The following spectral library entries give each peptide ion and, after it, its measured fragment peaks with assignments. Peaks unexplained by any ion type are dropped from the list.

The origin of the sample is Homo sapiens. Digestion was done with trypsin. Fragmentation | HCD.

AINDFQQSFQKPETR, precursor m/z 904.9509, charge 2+
502.261; 999 y(4)
992.513; 367 y(8)
276.165; 323 y(2)
1120.571; 310 y(9)
157.133; 268 a(2)
630.357; 235 y(5)
1248.631; 234 y(10)
812.887; 206 y(13)^2
414.197; 197 b(4)
185.128; 162 b(2)
698.353; 160 y(11)^2
758.412; 141 y(6)
175.118; 115 y(1)
230.077; 105 int ND
896.438; 98 precursor-NH3^2
1395.703; 97 y(11)
377.144; 90 int NDF
120.081; 87 imm. F
1103.550; 77 y(9)-NH3
561.264; 76 b(5)
755.864; 74 y(12)^2
1231.607; 70 y(10)-NH3
533.272; 67 a(5)
1624.772; 59 y(13)
689.326; 58 b(6)
276.135; 57 int FQ
299.171; 56 b(3)
804.379; 46 y(13)-NH3^2
817.382; 45 b(7)
895.938; 44 precursor-H2O^2
1510.725; 43 y(12)
257.124; 40 int QQ
505.202; 38 int NDFQ
101.071; 37 imm. Q
624.820; 35 y(10)^2
Match confidence: high, 99%

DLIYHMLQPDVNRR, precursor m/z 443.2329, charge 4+
201.123; 999 a(2)
564.800; 568 y(9)^2
422.555; 428 y(10)^3
136.075; 390 imm. Y
110.071; 322 imm. H
499.278; 293 y(8)^2
633.329; 258 y(10)^2
272.669; 254 y(4)^2
378.708; 179 y(6)^2
301.129; 178 int YH
175.119; 172 y(1)
229.118; 144 b(2)
476.910; 134 y(11)^3
101.071; 121 imm. Q
714.859; 91 y(11)^2
414.213; 80 int IYH
269.107; 75 int HM
739.386; 69 y(6)-NH3
Match confidence: high, 99%

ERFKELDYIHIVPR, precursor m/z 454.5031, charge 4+
110.071; 999 imm. H
484.324; 617 y(4)
371.239; 414 y(3)
311.195; 386 y(5)^2
272.173; 361 y(2)
621.382; 342 y(5)
136.075; 313 imm. Y
120.081; 289 imm. F
175.119; 237 y(1)
450.247; 210 precursor-NH3^4
506.784; 203 y(8)^2
336.675; 177 b(5)-H2O^2
102.055; 154 a(1)
561.314; 139 b(4)
563.323; 127 y(9)^2
450.000; 125 precursor-H2O^4
255.144; 125 y(2)-NH3
286.150; 124 b(2)
666.337; 124 b(10)^2
345.682; 112 b(5)^2
268.140; 112 b(2)-H2O
197.128; 98 int VP
251.149; 89 int IH
269.122; 84 b(2)-NH3
367.736; 75 y(6)^2
Match confidence: high, 99%

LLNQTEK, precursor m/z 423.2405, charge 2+
199.181; 999 a(2)
619.306; 889 y(5)
732.390; 350 y(6)
377.204; 266 y(3)
602.280; 240 y(5)-NH3
243.109; 203 int NQ
227.176; 150 b(2)
147.113; 89 y(1)
129.103; 83 y(1)-H2O
258.145; 76 y(2)-H2O
326.146; 76 int NQT-H2O
488.236; 65 y(4)-NH3
276.156; 63 y(2)
601.295; 62 y(5)-H2O
130.087; 57 y(1)-NH3
505.263; 51 y(4)
715.364; 50 y(6)-NH3
344.156; 50 int NQT
487.252; 46 y(4)-H2O
359.194; 29 y(3)-H2O
714.385; 27 y(6)-H2O
473.199; 27 int NQTE
228.135; 25 int LN
213.088; 19 int TE-H2O
231.098; 18 int TE
Match confidence: high, 99%

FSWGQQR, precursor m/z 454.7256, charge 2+
120.082; 999 imm. F
674.342; 888 y(5)
488.261; 864 y(4)
761.375; 609 y(6)
159.093; 462 imm. W
207.114; 357 a(2)
329.161; 326 y(5)-NH3^2
175.120; 149 y(1)
235.108; 119 b(2)
431.239; 78 y(3)
743.362; 72 y(6)-H2O
274.121; 69 int SW
657.313; 62 y(5)-NH3
337.675; 58 y(5)^2
303.180; 54 y(2)
286.155; 53 y(2)-NH3
246.126; 51 int SW-CO
Match confidence: high, 99%